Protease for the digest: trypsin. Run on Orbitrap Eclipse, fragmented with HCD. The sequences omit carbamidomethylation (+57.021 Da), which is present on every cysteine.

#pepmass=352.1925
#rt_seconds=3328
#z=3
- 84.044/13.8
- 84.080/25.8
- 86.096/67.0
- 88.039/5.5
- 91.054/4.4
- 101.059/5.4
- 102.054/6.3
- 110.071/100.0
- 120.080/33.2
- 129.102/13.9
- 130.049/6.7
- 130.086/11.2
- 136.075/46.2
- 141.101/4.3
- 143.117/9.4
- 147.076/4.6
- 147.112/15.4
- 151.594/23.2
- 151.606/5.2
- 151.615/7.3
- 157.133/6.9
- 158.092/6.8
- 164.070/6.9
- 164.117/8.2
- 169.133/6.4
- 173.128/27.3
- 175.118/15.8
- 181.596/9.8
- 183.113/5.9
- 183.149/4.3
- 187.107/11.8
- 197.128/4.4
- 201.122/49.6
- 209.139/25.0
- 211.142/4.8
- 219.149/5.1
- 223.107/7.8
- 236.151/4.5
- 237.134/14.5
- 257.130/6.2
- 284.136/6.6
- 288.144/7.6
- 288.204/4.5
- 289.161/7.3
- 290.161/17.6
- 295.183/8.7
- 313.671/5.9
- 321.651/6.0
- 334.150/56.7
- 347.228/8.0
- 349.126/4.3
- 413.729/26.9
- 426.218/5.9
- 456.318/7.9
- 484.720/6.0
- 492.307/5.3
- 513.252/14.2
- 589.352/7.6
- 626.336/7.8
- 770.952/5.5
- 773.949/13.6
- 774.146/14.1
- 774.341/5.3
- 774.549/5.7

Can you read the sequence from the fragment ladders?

Neutral mass 1053.556 Da (precursor m/z 352.1925, 3+).

y series read C-terminus first; origin at water plus a proton (19.018):
y1 175.118: +156.100 = R
y? 289.161: +114.043 = tentatively N, or G + G
y? 426.218: +137.057 = H
y? 513.252: +87.034 = S
y? 626.336: +113.084 = L/I
Step from the last y ion to MH+: 428.23 = an unresolved gap

Together the steps give {428.23}LSH{114.043}R, with each open stretch written as its mass. L = Leu or Ile.

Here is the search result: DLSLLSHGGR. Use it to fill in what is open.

DLSL weighs 428.227, for the gap of 428.23.
GG weighs 114.043, for the gap of 114.043.
Calculated mass 1053.557 Da; observed 1053.556 Da.

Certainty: 0.99
Identified fragments:
  175.118 y1
  289.161 y3
  426.218 y4
  513.252 y5
  257.130 y5 2+
  626.336 y6
  313.671 y6 2+
  413.729 y8 2+
  158.092 y1-NH3
  88.039 a1
  201.122 a2
  86.096 Imm-L/I
  110.071 Imm-H